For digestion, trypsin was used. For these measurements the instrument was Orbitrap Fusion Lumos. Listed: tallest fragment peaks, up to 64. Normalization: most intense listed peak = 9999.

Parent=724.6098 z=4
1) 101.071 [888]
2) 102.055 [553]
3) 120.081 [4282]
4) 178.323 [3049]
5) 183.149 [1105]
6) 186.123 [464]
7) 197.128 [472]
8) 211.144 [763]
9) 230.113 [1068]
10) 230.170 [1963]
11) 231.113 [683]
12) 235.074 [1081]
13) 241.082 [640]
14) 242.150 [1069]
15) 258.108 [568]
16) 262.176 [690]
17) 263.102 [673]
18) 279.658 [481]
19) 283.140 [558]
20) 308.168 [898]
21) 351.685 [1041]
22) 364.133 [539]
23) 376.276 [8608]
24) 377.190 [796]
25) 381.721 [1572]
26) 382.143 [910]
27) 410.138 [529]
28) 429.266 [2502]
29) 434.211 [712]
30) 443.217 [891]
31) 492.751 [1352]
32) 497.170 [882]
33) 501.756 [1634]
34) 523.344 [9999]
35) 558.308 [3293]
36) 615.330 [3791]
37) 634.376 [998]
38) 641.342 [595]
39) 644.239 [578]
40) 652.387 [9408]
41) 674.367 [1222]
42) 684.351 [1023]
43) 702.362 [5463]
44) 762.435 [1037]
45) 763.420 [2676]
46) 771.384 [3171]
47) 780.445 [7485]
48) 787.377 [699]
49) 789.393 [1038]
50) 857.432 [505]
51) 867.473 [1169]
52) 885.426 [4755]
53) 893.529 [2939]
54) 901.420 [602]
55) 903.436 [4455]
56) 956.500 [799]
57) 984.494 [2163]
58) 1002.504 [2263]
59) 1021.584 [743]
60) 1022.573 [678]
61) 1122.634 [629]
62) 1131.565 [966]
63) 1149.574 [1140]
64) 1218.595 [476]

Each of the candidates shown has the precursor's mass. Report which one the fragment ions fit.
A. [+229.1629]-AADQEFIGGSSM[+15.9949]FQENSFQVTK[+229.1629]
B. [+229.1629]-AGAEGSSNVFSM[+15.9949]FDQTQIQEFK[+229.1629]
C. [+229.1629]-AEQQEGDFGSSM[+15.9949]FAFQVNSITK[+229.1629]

The answer is B, [+229.1629]-AGAEGSSNVFSM[+15.9949]FDQTQIQEFK[+229.1629]. Match counts for b and y ions: 2 for A, 16 for B and 2 for C.

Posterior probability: 99%
Ions assigned: y2 (523.344), y3 (652.387), y1 (376.276), y4 (780.445), b6 (702.362), b8-H2O (885.426), b8 (903.436), F immonium (120.081), b5 (615.330), b4 (558.308), b7-H2O (771.384), y5 (893.529), y4-NH3 (763.420), b3 (429.266), b9 (1002.504), b9-H2O (984.494), intact tag (230.170), y4-H2O^2 (381.721), a6 (674.367), b10 (1149.574), int(SM[+15.9949]) (235.074), int(QI) (242.150), int(QT) (230.113), b7 (789.393), y4-H2O (762.435), b6-H2O (684.351), y3-H2O (634.376), b10-H2O (1131.565), int(FSM[+15.9949]) (382.143), Q immonium (101.071), int(SM[+15.9949]FD) (497.170), y6 (1021.584), y2^2 (262.176), int(FD) (263.102), y7 (1122.634), int(QE) (258.108), E immonium (102.055), int(FSM[+15.9949]-H2O) (364.133), int(M[+15.9949]FD) (410.138), b11-H2O (1218.595)